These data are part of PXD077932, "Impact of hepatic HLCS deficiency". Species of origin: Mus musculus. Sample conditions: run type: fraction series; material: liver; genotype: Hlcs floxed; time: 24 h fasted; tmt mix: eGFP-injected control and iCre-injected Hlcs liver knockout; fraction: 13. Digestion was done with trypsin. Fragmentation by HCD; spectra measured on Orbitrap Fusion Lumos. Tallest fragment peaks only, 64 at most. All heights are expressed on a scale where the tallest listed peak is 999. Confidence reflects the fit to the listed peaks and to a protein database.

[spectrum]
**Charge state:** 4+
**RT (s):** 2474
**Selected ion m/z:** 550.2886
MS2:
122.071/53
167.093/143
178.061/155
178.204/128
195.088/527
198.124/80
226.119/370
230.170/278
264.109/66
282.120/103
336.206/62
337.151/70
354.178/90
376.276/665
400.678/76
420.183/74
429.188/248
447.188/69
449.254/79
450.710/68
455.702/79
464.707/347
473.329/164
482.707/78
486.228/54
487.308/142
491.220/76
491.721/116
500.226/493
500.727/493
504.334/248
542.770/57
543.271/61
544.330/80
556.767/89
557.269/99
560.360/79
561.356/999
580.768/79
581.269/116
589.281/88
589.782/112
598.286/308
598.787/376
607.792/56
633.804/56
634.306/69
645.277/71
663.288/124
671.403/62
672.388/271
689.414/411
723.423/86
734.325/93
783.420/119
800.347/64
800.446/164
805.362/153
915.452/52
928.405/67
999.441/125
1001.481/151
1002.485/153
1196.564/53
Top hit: GHSFSFHGAALTAPQQGQK(+229.16), confident
Modified residues: a TMT 6/10/11-plex tag on K19
Precursor mass error: +1.0 ppm
Intensity explained: 76%
Backbone bonds with an ion: 12 of 18
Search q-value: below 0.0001
Organism: Mus musculus
Observed mass: 2197.125 Da
Order not shown by the fragments: G1-H2, S5-F6, G8-A9, T12-Q15
Explained peaks: {"561.356": "y3", "376.276": "y1", "195.088": "b2", "500.226": "b10++", "500.727": "b10++ isotope", "689.414": "y4", "598.787": "b12-H2O++ isotope", "226.119": "internal PQ", "464.707": "b9++", "598.286": "b12-H2O++", "230.170": "tag ion", "672.388": "y4-NH3", "429.188": "b4", "504.334": "y2", "800.446": "y5-NH3", "167.093": "a2", "487.308": "y2-NH3", "999.441": "b10", "663.288": "b6", "282.120": "b3", "557.269": "b11++ isotope", "354.178": "internal PQQ", "556.767": "b11++", "544.330": "y3-NH3", "198.124": "internal PQ-CO", "455.702": "b9-H2O++", "449.254": "y6-NH3++", "400.678": "b7++", "491.220": "b10-H2O++", "420.183": "b8-H2O++", "645.277": "b6-H2O", "634.306": "b13-H2O++ isotope", "928.405": "b9", "264.109": "b3-H2O", "800.347": "b7", "671.403": "y4-H2O", "633.804": "b13-H2O++"}